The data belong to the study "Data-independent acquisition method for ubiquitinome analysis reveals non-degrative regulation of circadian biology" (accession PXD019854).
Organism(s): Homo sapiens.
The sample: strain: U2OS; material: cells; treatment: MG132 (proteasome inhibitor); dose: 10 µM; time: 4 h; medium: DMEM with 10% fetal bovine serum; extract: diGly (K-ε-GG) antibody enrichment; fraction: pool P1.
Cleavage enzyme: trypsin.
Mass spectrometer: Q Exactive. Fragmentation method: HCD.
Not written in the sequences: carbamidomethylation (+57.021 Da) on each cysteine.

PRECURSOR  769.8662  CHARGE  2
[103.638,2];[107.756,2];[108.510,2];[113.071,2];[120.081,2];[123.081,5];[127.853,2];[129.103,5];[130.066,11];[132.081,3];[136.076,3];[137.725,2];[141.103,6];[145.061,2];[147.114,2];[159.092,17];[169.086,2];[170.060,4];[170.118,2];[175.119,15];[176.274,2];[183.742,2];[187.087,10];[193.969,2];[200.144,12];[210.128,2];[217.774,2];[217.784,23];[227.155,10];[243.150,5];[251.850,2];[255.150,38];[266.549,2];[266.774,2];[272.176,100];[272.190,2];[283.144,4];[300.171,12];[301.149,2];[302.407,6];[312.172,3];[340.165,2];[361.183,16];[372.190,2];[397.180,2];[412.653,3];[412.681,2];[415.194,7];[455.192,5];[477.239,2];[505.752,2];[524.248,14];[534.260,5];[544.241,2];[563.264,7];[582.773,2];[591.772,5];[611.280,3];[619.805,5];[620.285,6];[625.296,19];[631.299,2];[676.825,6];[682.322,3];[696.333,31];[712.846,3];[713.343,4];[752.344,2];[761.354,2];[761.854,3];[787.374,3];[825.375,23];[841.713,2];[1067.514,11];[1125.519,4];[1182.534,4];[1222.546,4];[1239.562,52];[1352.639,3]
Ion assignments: 175.119 y(1) +R; 361.183 y(3) +GE; 524.248 y(4) +Y; 625.296 y(5) +T; 696.333 y(6) +A; 825.375 y(7) +E; 1067.514 y(8) +K(gg); 534.260 y(8)++; 1182.534 y(9) +D; 591.772 y(9)++; 1239.562 y(10) +G; 620.285 y(10)++; 1352.639 y(11) +I; 676.825 y(11)++; 300.171 b(2) +WI; 582.773 y(9)-H2O++; 1222.546 y(10)-NH3; 611.280 y(10)-H2O++; 272.176 a(2); 761.354 p-NH3++; 372.190 int(K(gg)E); 415.194 int(GDK(gg)); 544.241 int(GDK(gg)E); 136.076 immonium Y; 159.092 immonium W; 761.854 p-NH3++ isotope
Candidate sequences:
#1 WIGDK(gg)EATYGER	99%
Molecular formula: C67H99N19O23
Mass error: +1.1 ppm
Bond coverage: 10 of 11
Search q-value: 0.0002
From protein: Ribonucleoside-diphosphate reductase subunit M2 (RRM2, P31350)
Location: 213-224
Organism: Homo sapiens